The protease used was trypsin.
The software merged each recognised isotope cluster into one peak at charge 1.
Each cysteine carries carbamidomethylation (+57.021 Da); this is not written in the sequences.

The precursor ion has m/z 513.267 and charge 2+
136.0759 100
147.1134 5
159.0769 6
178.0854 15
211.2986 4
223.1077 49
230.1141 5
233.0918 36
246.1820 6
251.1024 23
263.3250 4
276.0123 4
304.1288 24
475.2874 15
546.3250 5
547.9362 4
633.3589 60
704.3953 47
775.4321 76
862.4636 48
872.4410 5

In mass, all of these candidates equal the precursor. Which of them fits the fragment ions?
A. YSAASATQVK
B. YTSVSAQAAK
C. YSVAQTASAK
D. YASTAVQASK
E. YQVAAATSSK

A, namely YSAASATQVK.

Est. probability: 99%
Peak labels: y1 147.1134, y2 246.1820, y4 475.2874, y5 546.3250, y6 633.3589, y7 704.3953, y8 775.4321, y9 862.4636, b2 251.1024, b2-H2O 233.0918, b3-H2O 304.1288, a2 223.1077, int. SA 159.0769, int. TQ 230.1141, imm(Y) 136.0759